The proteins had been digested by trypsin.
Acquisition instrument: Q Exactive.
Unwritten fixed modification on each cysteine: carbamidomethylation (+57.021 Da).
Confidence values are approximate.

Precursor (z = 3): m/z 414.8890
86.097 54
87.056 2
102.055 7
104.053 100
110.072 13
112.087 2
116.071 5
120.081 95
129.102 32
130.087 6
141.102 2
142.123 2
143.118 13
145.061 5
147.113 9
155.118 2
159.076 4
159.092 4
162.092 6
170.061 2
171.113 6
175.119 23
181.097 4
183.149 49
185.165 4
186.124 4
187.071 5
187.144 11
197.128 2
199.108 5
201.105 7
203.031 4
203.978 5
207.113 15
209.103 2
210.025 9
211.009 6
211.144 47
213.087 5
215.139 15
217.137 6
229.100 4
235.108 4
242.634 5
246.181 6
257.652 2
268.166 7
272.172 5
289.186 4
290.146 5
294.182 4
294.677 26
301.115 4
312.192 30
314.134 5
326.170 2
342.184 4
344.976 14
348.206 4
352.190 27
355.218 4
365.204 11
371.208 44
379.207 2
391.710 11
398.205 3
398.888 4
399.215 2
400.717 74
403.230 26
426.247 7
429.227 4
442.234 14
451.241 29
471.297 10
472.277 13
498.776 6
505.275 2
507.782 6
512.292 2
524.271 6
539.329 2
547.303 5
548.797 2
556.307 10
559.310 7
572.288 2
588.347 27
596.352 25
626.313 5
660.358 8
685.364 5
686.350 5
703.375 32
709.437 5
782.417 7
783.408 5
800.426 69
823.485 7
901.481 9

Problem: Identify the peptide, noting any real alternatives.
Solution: LPMTPELQASR
Probability correct: 0.99
Not ruled out: n/a

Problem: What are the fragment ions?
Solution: imm L/I = 86.097, imm E = 102.055, imm M = 104.053, imm R-NH3 = 112.087, internal AS = 159.076, internal TP-CO = 171.113, y1 = 175.119, internal TP-H2O = 181.097, a2 = 183.149, internal TP = 199.108, internal PM-CO = 201.105, b2 = 211.144, internal PM = 229.100, b3 = 342.184, y6²⁺ = 352.190, y7-H2O²⁺ = 391.710, y7²⁺ = 400.717, y8-H2O²⁺ = 442.234, y8²⁺ = 451.241, internal PELQAS = 626.313, y6-H2O = 685.364, y6-NH3 = 686.350, y6 = 703.375, b7 = 782.417, y7 = 800.426, y8 = 901.481

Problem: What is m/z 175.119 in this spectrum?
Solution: It is y1 at m/z 175.119: the last residue (R), charge 1+.

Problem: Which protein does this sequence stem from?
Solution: Cation transporter (CAZ10_32660, A0A241XH58), residues 238 to 248.

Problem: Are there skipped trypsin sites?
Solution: None.